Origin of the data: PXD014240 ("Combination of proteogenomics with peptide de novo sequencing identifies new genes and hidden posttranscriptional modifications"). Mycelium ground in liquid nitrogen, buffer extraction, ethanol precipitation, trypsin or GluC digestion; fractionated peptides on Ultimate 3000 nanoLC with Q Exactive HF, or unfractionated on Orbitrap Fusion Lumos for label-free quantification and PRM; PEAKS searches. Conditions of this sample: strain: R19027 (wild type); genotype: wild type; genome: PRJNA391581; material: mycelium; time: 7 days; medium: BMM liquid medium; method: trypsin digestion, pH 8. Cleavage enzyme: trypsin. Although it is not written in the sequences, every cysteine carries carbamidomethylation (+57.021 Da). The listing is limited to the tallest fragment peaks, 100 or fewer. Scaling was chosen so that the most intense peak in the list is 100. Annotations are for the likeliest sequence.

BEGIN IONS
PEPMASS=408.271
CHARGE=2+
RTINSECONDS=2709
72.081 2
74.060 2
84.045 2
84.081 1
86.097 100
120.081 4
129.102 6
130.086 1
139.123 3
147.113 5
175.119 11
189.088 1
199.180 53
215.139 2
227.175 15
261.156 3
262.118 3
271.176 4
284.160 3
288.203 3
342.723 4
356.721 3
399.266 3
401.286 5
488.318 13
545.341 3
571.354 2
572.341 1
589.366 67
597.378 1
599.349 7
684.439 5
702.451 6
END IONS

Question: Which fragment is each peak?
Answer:
immonium T: 74.060
immonium L/I: 86.097
y1: 175.119
internal-TS: 189.088
a2: 199.180
internal-LT: 215.139
b2: 227.175
y2-NH3: 271.176
y2: 288.203
y6-H2O++: 342.723
parent-H2O++: 399.266
y3: 401.286
y4: 488.318
y5-H2O: 571.354
y5-NH3: 572.341
y5: 589.366
y6-H2O: 684.439
y6: 702.451

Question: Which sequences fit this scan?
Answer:
#1 LLTSILR (confidence 99%)

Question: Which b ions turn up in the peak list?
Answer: b2.

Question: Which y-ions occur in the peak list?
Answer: y1, y2, y3, y4, y5 and y6.

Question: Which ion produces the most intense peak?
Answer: m/z 86.097 represents immonium L/I, namely the immonium ion of leucine or isoleucine.

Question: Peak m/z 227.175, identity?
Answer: Ion b2 is the peak at m/z 227.175: the first 2 residues (LL), charge 1+.